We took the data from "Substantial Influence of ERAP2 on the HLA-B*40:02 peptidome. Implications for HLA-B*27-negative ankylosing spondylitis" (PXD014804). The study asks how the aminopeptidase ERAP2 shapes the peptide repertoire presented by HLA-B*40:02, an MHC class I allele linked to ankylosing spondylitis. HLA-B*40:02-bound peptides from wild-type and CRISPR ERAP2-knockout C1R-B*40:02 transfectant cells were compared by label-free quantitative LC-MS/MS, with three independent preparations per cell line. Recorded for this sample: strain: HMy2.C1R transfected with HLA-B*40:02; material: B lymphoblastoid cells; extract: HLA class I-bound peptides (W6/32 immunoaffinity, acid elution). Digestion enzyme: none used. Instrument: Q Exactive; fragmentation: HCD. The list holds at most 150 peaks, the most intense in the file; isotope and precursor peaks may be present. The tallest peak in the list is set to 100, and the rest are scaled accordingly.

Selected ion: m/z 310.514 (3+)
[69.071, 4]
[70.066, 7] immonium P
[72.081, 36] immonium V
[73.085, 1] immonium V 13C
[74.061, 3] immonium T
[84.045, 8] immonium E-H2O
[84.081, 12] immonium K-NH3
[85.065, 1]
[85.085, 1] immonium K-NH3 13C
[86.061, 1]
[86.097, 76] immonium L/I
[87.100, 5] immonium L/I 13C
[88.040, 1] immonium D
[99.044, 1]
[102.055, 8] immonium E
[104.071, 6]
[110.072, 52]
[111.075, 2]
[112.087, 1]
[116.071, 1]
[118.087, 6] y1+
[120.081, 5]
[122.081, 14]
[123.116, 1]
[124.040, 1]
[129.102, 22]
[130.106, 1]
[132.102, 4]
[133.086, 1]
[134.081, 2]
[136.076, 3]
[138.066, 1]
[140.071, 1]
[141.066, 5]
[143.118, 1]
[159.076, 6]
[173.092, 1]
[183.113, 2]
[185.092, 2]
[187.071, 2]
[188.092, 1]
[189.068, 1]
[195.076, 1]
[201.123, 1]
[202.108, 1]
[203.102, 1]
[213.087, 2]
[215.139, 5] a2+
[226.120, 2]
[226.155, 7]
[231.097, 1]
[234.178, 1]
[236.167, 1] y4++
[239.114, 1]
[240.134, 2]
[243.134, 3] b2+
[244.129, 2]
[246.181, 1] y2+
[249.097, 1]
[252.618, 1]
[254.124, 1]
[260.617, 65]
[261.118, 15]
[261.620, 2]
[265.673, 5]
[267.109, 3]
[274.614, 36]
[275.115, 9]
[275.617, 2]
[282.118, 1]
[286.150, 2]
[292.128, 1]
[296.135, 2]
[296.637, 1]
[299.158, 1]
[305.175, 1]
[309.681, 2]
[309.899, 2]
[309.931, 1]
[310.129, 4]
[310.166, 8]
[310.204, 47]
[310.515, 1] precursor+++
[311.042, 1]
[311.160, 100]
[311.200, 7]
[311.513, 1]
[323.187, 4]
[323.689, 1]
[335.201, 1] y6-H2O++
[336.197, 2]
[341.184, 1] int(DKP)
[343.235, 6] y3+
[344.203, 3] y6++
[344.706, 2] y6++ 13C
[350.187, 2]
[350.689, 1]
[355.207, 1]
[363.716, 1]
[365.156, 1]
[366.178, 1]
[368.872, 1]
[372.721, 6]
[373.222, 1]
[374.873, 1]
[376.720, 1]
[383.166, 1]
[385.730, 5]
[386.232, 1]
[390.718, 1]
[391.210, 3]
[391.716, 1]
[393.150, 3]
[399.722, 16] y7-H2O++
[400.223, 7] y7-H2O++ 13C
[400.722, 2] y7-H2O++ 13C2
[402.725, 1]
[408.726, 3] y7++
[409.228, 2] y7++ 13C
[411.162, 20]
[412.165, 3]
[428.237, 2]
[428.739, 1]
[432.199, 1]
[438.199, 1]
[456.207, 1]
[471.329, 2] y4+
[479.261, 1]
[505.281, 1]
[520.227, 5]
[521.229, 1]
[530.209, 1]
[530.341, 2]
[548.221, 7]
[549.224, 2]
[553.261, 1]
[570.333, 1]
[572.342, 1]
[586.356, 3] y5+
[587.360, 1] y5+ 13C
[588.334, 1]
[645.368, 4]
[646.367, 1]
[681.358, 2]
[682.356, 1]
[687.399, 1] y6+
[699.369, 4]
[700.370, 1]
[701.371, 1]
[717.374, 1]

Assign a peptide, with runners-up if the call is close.
IETDKPKV 99%